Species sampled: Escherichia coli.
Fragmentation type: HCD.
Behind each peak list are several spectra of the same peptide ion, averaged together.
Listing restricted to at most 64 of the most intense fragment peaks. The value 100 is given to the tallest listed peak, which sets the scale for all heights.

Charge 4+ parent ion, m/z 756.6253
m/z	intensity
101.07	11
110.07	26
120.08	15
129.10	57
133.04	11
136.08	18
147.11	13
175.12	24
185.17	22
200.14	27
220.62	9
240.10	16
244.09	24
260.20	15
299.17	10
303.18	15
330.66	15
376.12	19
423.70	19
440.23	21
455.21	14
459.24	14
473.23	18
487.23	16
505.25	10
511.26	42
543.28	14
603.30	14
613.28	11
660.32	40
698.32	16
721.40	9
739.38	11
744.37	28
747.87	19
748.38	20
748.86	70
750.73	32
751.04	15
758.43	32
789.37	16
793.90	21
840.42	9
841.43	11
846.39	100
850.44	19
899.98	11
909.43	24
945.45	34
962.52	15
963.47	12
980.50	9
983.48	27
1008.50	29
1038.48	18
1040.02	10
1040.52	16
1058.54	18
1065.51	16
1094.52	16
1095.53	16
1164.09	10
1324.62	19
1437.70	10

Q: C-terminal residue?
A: R, that is, arginine.

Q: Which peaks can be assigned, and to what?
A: Q immonium = 101.07, H immonium = 110.07, F immonium = 120.08, C(cam) immonium = 133.04, Y immonium = 136.08, y1 = 175.12, y3 2+ = 220.62, internal-GEG = 244.09, y2 = 303.18, y5 2+ = 330.66, y7 2+ = 423.70, y3 = 440.23, b8 2+ = 455.21, a4 = 459.24, y8 2+ = 473.23, b4 = 487.23, y4 = 603.30, b11 2+ = 613.28, y5 = 660.32, b6 = 698.32, y13 2+ = 744.37, y6 = 789.37, y14 2+ = 793.90, y7 = 846.39, y15 2+ = 850.44, y16 2+ = 899.98, b8 = 909.43, y8 = 945.45, a9 = 980.50, b18 2+ = 983.48, b9 = 1008.50, b19 2+ = 1040.02, y9-H2O = 1040.52, y9 = 1058.54, b10 = 1065.51, b12 = 1324.62, b13 = 1437.70

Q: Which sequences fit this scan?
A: FTTHPNPNVGC(cam)VIVKDGEIVGEGYHQR
Confidence: high

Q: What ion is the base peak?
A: The ion y7 accounts for m/z 846.39: the last 7 residues (GEGYHQR), charge 1+.

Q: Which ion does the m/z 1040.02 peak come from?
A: The peak at m/z 1040.02 belongs to b19 2+, i.e. the first 19 residues (FTTHPNPNVGCVIVKDGEI), charge 2+.

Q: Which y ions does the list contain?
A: y1, y2, y3, y4, y5, y6, y7, y8, y9, y13, y14, y15 and y16.

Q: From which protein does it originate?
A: Riboflavin biosynthesis protein RibD (ribD, P25539), residues 19 to 45.